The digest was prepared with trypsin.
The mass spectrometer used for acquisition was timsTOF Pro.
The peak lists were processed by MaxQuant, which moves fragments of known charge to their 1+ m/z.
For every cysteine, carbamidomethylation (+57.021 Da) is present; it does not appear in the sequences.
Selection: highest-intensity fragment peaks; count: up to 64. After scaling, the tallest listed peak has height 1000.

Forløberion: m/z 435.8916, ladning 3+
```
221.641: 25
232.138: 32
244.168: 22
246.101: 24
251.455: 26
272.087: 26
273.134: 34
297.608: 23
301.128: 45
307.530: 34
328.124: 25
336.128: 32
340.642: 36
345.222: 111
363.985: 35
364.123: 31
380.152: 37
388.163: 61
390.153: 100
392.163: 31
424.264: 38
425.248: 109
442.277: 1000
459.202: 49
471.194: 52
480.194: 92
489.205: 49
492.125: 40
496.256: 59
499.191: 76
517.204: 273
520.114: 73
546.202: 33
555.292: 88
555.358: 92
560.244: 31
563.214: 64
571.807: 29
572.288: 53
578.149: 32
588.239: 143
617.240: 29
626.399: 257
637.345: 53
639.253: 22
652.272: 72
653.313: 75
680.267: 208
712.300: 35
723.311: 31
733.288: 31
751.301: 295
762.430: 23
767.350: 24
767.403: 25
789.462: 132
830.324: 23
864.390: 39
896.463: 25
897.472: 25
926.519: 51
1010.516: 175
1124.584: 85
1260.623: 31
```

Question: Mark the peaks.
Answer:
y2: 232.138
y3: 345.222
y4: 442.277
y4(2+): 221.641
y5: 555.358
y6: 626.399
y7: 789.462
y8: 926.519
y10(2+): 571.807
b3: 380.152
b4: 517.204
b5: 680.267
b5(2+): 340.642
b6: 751.301
b7: 864.390
y4-18: 424.264
y4-17: 425.248
y10-18: 1124.584
b4-18: 499.191
b6-18: 733.288
a4: 489.205
a5: 652.272
a6: 723.311
internal HY-28: 273.134
internal HY: 301.128
internal SHY: 388.163
internal SHYA: 459.202

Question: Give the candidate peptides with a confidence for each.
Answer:
#1 YESHYALPLGR (0.99)

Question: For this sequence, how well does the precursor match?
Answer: With a calculated m/z of 435.8911, the error comes to +1.3 ppm.

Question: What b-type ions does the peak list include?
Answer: b3, b4, b5, b6 and b7.

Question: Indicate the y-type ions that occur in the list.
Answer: y2, y3, y4, y5, y6, y7, y8 and y10.